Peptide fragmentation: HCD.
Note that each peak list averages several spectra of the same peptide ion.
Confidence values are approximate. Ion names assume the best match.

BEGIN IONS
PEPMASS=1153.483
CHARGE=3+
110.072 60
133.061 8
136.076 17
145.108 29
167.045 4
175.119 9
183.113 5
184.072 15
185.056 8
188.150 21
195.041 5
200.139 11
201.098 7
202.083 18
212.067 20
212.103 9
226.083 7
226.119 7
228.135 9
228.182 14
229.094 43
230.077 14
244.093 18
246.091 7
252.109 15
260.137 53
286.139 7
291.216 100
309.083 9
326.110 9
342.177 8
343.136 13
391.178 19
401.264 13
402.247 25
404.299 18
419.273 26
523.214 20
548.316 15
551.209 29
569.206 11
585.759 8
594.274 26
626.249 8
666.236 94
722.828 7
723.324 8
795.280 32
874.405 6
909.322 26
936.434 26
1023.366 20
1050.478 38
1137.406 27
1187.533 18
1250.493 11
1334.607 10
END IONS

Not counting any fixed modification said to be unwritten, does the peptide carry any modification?
Reportable modification: yes; an iTRAQ 4-plex tag on the N-terminus, carbamidomethylation on C3, carbamidomethylation on C21 and an iTRAQ 4-plex tag on K26.

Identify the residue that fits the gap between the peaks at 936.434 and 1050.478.
Taking the difference yields 114.044, in agreement with asparagine (N), residue mass 114.043.

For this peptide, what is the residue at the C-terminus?
K = lysine.

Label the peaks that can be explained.
y1 at 291.216 | y2 at 419.273 | y3 at 548.316 | y6 at 936.434 | y7 at 1050.478 | y8 at 1187.533 | y8(2+) at 594.274 | y9 at 1334.607 | y13(2+) at 874.405 | b1 at 260.137 | b2 at 391.178 | b3 at 551.209 | b4 at 666.236 | b5 at 795.280 | b6 at 909.322 | b7 at 1023.366 | b8 at 1137.406 | b9 at 1250.493 | y2-H2O at 401.264 | y2-NH3 at 402.247 | y8-NH3(2+) at 585.759 | y10-H2O(2+) at 722.828 | y10-NH3(2+) at 723.324 | a3 at 523.214 | internal SN-H2O at 184.072 | internal NI-CO at 200.139 | internal NN-CO at 201.098 | internal SN at 202.083 | internal EN-H2O at 226.083 | internal NI at 228.135 | internal NN at 229.094 | internal EN at 244.093 | internal NM at 246.091 | internal HN at 252.109 | internal GID at 286.139 | internal NNI at 342.177 | internal NNN at 343.136 | imm. H at 110.072 | whole tag at 145.108

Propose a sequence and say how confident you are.
* [iTRAQ4plex]-DMC[Carbamidomethyl]DENNNISNMEGIDQFHNC[Carbamidomethyl]NNEQK[iTRAQ4plex] | 0.99

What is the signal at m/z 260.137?
You are looking at b1 at m/z 260.137, which corresponds to the first residue (D), charge 1+.

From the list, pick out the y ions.
y1, y2, y3, y6, y7, y8, y9 and y13.